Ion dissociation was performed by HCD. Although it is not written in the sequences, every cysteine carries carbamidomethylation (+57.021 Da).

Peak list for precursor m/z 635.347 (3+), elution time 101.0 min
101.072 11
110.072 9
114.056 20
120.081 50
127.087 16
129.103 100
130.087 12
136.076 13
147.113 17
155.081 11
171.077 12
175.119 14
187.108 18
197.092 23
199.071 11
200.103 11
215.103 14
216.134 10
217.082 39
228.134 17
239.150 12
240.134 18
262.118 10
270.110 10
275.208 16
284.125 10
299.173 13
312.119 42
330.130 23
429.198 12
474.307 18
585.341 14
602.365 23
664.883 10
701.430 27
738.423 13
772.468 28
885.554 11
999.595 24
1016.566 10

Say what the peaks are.
101.072 [immonium Q] | 114.056 [b1] | 120.081 [immonium F] | 129.103 [y1-H2O] | 130.087 [y1-NH3] | 147.113 [y1] | 187.108 [a2] | 197.092 [b2-H2O] | 199.071 [int TD-H2O] | 200.103 [int QA] | 215.103 [b2] | 216.134 [int SK] | 217.082 [int TD] | 228.134 [int NL] | 262.118 [int FN] | 275.208 [y2] | 299.173 [int NLA] | 312.119 [b3-H2O] | 330.130 [b3] | 429.198 [b4] | 474.307 [y4] | 585.341 [y5-NH3] | 602.365 [y5] | 664.883 [y12(2+)] | 701.430 [y6] | 738.423 [y13(2+)] | 772.468 [y7] | 885.554 [y8] | 999.595 [y9]

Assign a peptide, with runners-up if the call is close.
[+42.0106]-ATDVFNSKNLAVQAQKK [very strong]

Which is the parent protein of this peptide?
Tumor necrosis factor alpha-induced protein 8 (TNFAIP8, O95379), residues 12 to 28.

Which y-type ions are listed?
y1, y2, y4, y5, y6, y7, y8, y9, y12 and y13.

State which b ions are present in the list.
b1, b2, b3 and b4.